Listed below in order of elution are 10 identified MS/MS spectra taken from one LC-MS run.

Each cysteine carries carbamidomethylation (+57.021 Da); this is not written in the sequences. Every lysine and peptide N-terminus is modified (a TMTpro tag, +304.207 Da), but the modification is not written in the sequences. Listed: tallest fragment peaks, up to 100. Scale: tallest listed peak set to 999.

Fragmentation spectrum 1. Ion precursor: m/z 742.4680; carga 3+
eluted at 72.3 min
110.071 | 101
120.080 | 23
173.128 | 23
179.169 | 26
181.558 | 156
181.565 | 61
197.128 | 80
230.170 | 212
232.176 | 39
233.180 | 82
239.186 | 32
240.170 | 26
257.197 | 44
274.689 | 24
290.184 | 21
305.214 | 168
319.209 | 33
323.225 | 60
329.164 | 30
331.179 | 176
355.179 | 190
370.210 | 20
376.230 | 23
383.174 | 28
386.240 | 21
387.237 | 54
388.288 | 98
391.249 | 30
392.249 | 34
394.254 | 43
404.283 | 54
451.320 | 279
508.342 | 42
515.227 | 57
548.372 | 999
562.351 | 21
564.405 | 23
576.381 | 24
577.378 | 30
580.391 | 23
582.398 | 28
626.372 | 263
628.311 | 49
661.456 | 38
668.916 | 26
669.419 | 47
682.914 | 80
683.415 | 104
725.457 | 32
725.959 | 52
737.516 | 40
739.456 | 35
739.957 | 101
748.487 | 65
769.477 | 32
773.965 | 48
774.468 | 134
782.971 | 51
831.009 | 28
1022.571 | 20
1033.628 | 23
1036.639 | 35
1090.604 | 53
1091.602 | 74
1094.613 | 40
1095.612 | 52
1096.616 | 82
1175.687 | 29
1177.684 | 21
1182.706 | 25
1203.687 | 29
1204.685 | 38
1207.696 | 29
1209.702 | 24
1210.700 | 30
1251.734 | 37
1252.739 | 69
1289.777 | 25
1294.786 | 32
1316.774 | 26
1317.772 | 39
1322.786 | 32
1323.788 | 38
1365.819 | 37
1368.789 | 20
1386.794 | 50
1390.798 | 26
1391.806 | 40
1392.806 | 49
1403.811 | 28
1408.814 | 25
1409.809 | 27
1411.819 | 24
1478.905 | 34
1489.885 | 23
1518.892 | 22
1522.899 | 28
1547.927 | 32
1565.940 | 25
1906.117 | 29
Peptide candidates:
- ALLVGEHLNIIVTPK | 90%
Peak labels: y2 (548.37), y1 (451.32), b9^2+ (626.37), intact tag (305.21), b10^2+ M+1 (683.42), imm H (110.07), b10^2+ (682.91), y4 (748.49), b9 (1251.73), b11^2+ (739.46), b13-NH3^2+ (831.01), y2^2+ (274.69)

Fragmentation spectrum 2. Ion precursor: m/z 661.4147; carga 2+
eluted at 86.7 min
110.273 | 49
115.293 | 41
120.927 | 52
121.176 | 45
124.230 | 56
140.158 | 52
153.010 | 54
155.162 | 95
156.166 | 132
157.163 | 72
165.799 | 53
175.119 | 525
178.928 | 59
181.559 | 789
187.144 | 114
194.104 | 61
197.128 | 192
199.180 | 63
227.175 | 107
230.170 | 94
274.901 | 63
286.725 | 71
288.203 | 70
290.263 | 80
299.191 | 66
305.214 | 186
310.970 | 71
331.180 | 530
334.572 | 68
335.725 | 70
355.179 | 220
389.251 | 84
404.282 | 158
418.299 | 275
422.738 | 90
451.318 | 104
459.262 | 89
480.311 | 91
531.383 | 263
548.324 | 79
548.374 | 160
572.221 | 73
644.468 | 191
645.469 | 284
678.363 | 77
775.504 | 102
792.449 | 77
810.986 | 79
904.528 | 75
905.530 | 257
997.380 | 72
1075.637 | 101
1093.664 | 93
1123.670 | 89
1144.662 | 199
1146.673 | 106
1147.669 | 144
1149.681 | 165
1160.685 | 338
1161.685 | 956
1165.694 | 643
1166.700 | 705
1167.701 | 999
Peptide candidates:
- LLIMSATLR | 90%
Peak labels: y1 (175.12), b1 (418.30), b2 (531.38), b3 (644.47), intact tag (305.21), b4 (775.50), y3 (389.25), y6 (678.36), y8 (904.53), y2 (288.20)

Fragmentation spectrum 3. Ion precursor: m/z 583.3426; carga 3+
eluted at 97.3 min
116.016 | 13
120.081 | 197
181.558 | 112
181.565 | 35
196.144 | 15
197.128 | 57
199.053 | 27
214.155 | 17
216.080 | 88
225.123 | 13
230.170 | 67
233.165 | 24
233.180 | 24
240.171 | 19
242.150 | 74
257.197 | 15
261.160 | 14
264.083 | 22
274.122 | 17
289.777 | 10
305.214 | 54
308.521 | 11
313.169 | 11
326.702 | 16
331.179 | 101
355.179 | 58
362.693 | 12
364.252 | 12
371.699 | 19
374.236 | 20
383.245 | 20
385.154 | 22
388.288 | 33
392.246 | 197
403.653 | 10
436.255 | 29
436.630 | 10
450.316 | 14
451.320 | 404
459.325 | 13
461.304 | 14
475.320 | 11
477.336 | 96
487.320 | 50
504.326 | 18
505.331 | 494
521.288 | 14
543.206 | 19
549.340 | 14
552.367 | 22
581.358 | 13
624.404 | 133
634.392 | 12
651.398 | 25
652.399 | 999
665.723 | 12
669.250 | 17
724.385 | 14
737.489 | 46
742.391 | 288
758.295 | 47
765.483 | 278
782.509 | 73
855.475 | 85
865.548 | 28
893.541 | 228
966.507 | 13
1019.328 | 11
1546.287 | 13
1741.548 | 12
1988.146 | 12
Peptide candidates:
- SIFLQICMK | 99%
Peak labels: b3 (652.40), b2 (505.33), y1 (451.32), y3 (742.39), b4 (765.48), b5 (893.54), b1 (392.25), imm F (120.08), a3 (624.40), a2 (477.34), y4 (855.48), internal-LQ (242.15), intact tag (305.21), b2-H2O (487.32), a4 (737.49), a5 (865.55), internal-IF-CO (233.17), y3^2+ (371.70), internal-LQ-CO (214.16), internal-IC (274.12), internal-IF (261.16), y3-H2O (724.39), y5-NH3 (966.51), a1 (364.25), b3-H2O (634.39)

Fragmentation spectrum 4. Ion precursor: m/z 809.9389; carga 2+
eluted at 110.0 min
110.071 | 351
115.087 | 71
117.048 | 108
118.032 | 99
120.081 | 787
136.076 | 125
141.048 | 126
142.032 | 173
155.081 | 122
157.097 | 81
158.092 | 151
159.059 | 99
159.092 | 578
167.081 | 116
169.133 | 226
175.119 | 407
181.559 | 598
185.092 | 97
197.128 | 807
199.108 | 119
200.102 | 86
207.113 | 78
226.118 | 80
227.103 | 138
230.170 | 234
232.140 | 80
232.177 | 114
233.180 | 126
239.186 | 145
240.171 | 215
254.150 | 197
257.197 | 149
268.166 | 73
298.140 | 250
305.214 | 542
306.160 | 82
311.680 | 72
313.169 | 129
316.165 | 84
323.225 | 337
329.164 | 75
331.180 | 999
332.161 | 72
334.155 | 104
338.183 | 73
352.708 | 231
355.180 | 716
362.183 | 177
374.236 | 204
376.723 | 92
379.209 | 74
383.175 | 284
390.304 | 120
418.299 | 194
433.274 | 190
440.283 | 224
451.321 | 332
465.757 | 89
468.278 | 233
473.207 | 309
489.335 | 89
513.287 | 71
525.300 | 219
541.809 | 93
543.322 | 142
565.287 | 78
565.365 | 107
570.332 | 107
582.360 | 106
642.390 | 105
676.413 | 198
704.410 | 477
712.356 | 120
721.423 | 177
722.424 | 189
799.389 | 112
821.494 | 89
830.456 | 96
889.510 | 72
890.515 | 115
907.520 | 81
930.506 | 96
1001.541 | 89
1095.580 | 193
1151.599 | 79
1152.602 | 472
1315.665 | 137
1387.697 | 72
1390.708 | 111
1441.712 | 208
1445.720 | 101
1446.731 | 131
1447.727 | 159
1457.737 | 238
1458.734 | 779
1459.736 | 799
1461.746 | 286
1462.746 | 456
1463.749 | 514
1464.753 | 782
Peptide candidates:
- YGPVVSFWFGR | 99%
Peak labels: imm F (120.08), imm W (159.09), intact tag (305.21), y1 (175.12), b1 (468.28), a1 (440.28), b2 (525.30), y3-NH3 (362.18), b4 (721.42), y1-NH3 (158.09), imm Y (136.08), y5 (712.36), y6 (799.39), b6 (907.52), y2 (232.14), y10 (1151.60), y4 (565.29), y3 (379.21), b6-H2O (889.51)

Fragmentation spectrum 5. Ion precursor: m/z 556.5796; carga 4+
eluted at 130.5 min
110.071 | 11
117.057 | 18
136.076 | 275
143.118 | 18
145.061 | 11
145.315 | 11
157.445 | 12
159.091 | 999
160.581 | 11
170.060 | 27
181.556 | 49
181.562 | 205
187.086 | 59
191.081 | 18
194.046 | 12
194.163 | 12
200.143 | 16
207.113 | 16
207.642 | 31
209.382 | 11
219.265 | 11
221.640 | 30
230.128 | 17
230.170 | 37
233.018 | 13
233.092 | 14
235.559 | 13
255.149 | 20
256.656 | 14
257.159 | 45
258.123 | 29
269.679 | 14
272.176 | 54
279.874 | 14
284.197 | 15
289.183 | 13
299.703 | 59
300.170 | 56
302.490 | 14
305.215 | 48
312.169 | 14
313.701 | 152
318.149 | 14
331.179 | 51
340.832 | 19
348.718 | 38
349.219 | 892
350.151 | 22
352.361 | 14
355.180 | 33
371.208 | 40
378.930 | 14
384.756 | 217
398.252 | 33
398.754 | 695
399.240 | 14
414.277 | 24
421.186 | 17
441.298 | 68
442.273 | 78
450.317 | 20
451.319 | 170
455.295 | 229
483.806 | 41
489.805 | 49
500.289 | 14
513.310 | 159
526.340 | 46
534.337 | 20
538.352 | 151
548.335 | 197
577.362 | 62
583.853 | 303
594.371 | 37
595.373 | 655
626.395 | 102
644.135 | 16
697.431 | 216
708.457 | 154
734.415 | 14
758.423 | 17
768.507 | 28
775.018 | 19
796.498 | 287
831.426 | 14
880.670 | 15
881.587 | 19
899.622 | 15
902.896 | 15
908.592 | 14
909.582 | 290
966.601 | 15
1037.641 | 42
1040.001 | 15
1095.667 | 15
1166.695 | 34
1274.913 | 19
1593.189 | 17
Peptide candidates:
- HAIAVIWAYWLGSK | 99%
Peak labels: imm W (159.09), b4^2+ (349.22), b5^2+ (398.75), y3 (595.37), b8^2+ (583.85), b6 (909.58), b5 (796.50), imm Y (136.08), b6^2+ (455.30), b4 (697.43), b7^2+ (548.34), y1 (451.32), b2 (513.31), y4 (708.46), b3^2+ (313.70), y2 (538.35), b3 (626.40), b1 (442.27), y3-H2O (577.36), internal-IW (300.17), internal-IW-CO (272.18), intact tag (305.22), b2^2+ (257.16), internal-IWA (371.21), b8 (1166.70), b1^2+ (221.64), internal-WA (258.12), a5 (768.51), a1 (414.28), internal-YW (350.15), a6 (881.59), internal-WA-CO (230.13), internal-WAY (421.19), b10^2+ (758.42), internal-IAV (284.20), b7 (1095.67), internal-VIW (399.24), y2^2+ (269.68), y3-H2O^2+ (289.18), imm H (110.07), internal-GS (145.06)

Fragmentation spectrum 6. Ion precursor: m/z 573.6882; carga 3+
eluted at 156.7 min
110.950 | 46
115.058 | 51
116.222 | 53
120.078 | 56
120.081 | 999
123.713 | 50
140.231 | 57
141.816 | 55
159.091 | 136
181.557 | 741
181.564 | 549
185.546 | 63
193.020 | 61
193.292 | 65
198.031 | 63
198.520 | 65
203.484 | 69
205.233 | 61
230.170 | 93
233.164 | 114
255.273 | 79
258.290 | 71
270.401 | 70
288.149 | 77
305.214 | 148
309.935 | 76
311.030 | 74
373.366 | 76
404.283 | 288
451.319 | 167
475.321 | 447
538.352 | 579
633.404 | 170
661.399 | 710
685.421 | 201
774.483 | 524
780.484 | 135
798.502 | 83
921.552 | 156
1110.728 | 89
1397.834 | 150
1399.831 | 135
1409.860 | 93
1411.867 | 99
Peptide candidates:
- VAWLFLFSK | 99%
Peak labels: imm F (120.08), b3 (661.40), y2 (538.35), b4 (774.48), b2 (475.32), b1 (404.28), y3 (685.42), a3 (633.40), y1 (451.32), b5 (921.55), intact tag (305.21), imm W (159.09), y4 (798.50)

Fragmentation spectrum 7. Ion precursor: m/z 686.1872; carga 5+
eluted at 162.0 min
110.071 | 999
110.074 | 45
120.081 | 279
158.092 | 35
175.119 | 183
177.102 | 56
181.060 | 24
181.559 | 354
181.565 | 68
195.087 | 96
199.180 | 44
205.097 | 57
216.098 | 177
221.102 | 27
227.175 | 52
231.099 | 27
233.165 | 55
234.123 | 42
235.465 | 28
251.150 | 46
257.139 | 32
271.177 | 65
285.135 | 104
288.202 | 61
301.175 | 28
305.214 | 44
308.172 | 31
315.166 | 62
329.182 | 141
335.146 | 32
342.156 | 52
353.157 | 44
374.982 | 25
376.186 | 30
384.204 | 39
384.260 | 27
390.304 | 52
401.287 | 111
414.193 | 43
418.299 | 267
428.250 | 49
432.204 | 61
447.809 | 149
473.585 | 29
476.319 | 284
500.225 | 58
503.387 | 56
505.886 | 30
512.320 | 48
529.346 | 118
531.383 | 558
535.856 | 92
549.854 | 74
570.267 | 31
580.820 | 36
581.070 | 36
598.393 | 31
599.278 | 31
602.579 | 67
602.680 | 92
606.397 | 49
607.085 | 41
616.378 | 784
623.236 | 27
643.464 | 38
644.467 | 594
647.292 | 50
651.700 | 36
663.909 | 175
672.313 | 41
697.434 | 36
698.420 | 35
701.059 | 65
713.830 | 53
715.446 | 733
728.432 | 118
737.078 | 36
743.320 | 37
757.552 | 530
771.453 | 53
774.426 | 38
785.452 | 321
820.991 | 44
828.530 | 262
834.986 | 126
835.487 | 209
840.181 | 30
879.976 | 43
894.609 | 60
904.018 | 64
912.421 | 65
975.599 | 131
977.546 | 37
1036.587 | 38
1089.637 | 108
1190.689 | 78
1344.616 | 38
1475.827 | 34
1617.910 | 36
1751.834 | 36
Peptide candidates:
- LLILHGFLDENVHFFHTNFLVSQLIR | 99%
Peak labels: imm H (110.07), y5 (616.38), y6 (715.45), b3 (644.47), b2 (531.38), b4 (757.55), b11^2+ (785.45), b6^2+ (476.32), imm F (120.08), b1 (418.30), y7 (828.53), b12^2+ M+1 (835.49), y1 (175.12), internal-TN (216.10), b9^2+ (663.91), b5^2+ (447.81), internal-SQL (329.18), y8 (975.60), b12^2+ (834.99), y4 (529.35), b10^2+ (728.43), y3 (401.29), y9 (1089.64), internal-HF (285.14), internal-HG (195.09), b13^3+ (602.68), y10 (1190.69), b7^2+ (549.85), y2-NH3 (271.18), internal-VSQ (315.17), y2 (288.20), internal-HFF (432.20), b5 (894.61), internal-FHTN (500.23), internal-GF (205.10), a2 (503.39), internal-GF-CO (177.10), internal-HGF (342.16), a1 (390.30), internal-LI (227.18), b8^2+ (606.40), internal-LVSQ (428.25), y4-NH3 (512.32), internal-LH (251.15), intact tag (305.21), internal-HTN (353.16), internal-LI-CO (199.18), y14^2+ (879.98), internal-VHF (384.20), y6-H2O (697.43), b14^3+ (651.70), y6-NH3 (698.42), y1-NH3 (158.09), internal-HF-CO (257.14), internal-HTN-H2O (335.15), internal-LHG (308.17), internal-FLD (376.19), y3-NH3 (384.26)

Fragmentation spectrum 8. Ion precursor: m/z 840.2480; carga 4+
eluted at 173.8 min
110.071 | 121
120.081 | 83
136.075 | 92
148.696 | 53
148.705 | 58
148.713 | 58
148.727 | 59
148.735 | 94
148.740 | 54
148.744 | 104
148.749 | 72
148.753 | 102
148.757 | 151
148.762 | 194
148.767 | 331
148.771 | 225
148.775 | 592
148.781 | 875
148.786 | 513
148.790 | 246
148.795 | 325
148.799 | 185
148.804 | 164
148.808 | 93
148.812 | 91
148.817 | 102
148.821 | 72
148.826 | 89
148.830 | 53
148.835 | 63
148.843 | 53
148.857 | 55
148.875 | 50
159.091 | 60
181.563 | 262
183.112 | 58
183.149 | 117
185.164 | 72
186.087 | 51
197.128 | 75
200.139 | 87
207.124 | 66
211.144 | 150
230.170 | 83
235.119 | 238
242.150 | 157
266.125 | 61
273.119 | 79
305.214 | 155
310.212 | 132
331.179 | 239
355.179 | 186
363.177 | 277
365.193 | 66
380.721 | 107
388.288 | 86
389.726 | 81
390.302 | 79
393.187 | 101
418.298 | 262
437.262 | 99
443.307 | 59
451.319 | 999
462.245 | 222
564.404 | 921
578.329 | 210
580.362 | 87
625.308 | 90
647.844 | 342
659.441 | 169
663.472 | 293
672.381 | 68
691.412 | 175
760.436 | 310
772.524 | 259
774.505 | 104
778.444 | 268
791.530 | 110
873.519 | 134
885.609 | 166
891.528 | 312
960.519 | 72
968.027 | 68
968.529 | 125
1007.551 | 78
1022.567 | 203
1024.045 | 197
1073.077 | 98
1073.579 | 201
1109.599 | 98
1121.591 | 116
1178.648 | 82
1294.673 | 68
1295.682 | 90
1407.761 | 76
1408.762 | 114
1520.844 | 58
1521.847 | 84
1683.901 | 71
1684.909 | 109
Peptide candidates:
- LCLSLMSQGLLYPHQVPLVLQVLK | 99%
Peak labels: y1 (451.32), y2 (564.40), b5 (891.53), b4-H2O (760.44), y3 (663.47), internal-PHQ (363.18), b4 (778.44), b1 (418.30), internal-PHQV (462.25), b2 (578.33), b6 (1022.57), b16^2+ M+1 (1073.58), b3 (691.41), intact tag (305.21), b5-H2O (873.52), internal-VPL (310.21), imm H (110.07), b10 M+1 (1408.76), y4 (791.53), b12 M+1 (1684.91), y4-NH3 (774.51), b16^2+ (1073.08), b7 (1109.60), imm Y (136.08), b9 M+1 (1295.68), b11 M+1 (1521.85), internal-SQG (273.12), a1 (390.30), b10 (1407.76), b12 (1683.90), internal-PHQVPL (672.38), b9 (1294.67), internal-HQV (365.19), b11 (1520.84)

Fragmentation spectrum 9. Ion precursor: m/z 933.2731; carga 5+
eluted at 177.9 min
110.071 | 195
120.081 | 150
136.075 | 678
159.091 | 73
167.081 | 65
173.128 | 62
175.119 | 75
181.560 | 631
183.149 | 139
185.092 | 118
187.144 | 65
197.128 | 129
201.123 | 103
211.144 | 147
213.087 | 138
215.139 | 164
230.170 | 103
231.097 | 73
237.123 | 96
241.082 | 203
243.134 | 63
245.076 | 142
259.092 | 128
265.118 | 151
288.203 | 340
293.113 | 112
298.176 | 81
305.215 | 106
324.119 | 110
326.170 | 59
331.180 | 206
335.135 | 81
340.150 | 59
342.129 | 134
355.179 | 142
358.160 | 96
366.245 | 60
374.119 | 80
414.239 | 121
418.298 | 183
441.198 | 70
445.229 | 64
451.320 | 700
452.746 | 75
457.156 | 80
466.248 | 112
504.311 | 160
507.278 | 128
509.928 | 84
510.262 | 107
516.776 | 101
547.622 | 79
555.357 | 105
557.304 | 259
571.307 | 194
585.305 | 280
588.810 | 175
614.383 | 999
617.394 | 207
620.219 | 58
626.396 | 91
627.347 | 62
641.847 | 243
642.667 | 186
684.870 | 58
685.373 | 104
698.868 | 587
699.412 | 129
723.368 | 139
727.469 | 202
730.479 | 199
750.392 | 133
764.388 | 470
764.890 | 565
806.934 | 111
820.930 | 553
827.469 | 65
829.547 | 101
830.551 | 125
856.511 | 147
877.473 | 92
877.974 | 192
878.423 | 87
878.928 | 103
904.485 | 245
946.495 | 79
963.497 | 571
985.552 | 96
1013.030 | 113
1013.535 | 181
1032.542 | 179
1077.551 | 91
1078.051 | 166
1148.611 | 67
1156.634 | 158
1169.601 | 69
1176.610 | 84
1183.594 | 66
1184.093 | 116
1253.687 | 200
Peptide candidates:
- LHAYDQHLNMILGDVEETVTTIEIDEETYEEIYK | 99%
Peak labels: y2 (614.38), y1 (451.32), imm Y (136.08), b9^2+ (698.87), b14^2+ (963.50), b10^2+ M+1 (764.89), b11^2+ (820.93), b10^2+ (764.39), b7^2+ (585.31), b5 (904.49), b8^2+ (641.85), internal-EE-H2O (241.08), y3 (727.47), imm H (110.07), b12^2+ M+1 (877.97), b14^3+ (642.67), b1 (418.30), b15^2+ M+1 (1013.54), b6 (1032.54), b16^2+ M+1 (1078.05), internal-TI (215.14), internal-TY (265.12), y4 (856.51), internal-DE (245.08), internal-ET-H2O (213.09), internal-TI-H2O (197.13), internal-EE (259.09), b18-NH3^2+ (1184.09), b15^2+ (1013.03), b9^3+ (466.25), internal-YE (293.11), b10^3+ M+1 (510.26), intact tag (305.22), b2 (555.36), internal-TV (201.12), b6^2+ (516.78), internal-VEE (358.16), y5 (985.55), internal-TY-CO (237.12), b12^2+ (877.47), b3 (626.40), b16^2+ (1077.55), b10^3+ (509.93), internal-DEE (374.12), b11^3+ (547.62), b5^2+ (452.75), internal-ET (231.10), b7 (1169.60), y6 (1148.61), b18-H2O^2+ (1183.59), internal-TI-CO (187.14), internal-TTIE (445.23), internal-IE (243.13), internal-TV-CO (173.13), internal-VEE-H2O (340.15)

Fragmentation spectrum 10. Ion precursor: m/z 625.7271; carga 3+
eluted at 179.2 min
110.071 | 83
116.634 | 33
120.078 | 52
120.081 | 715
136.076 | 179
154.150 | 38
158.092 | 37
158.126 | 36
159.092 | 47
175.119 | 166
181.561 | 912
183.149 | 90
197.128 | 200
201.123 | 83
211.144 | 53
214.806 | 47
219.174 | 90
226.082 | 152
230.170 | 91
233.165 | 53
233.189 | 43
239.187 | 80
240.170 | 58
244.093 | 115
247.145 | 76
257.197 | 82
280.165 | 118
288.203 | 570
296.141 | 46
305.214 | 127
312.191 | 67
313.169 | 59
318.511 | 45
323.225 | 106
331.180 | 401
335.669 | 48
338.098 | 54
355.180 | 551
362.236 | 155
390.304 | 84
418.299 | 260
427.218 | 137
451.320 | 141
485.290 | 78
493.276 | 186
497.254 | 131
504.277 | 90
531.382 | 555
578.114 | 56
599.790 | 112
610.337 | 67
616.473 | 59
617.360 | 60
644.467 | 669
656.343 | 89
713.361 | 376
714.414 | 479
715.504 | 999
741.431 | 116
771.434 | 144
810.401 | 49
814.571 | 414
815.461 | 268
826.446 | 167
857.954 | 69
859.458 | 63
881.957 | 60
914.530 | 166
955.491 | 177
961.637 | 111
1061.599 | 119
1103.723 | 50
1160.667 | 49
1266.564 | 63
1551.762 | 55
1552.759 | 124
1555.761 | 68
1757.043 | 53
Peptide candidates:
- LLLAVFVTPLTDLR | 99%
Peak labels: b4 (715.50), imm F (120.08), b3 (644.47), y2 (288.20), b2 (531.38), y6 (714.41), b5 (814.57), y7 (815.46), b1 (418.30), y8 (914.53), y1 (175.12), internal-PLTD (427.22), intact tag (305.21), y9 (1061.60), b6 (961.64), internal-PL-CO (183.15), y4 (504.28), a1 (390.30), internal-VT (201.12), internal-VF (247.15), internal-TPL (312.19), y5 (617.36), a3 (616.47), internal-PL (211.14), y10 (1160.67), y1-NH3 (158.09)

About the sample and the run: The sample originates from Homo sapiens. The study develops a plate-based, low-input, 18-plex TMT reactive cysteine profiling platform and uses it to screen electrophile libraries and covalent drugs for cysteine engagement in native human cell proteomes. Compound-treated lysates are labelled with a desthiobiotin iodoacetamide probe, multiplexed with TMT, enriched on streptavidin and analysed by LC-MS/MS. HEK293T lysate (10–20 µg) treated with compounds (50 µM, 1 h), DBIA probe labelling, SP3 one-pot digestion (Lys-C/trypsin), TMT 18-plex labelling, streptavidin enrichment of probe-labelled cysteine peptides, fractionation, Orbitrap Eclipse LC-MS/MS. The sample: strain: HEK293T; material: cell lysate; extract: DBIA-labelled cysteine peptides, streptavidin enrichment. Proteolytic enzyme: trypsin. The instrument was Orbitrap Eclipse, and the fragmentation method was HCD.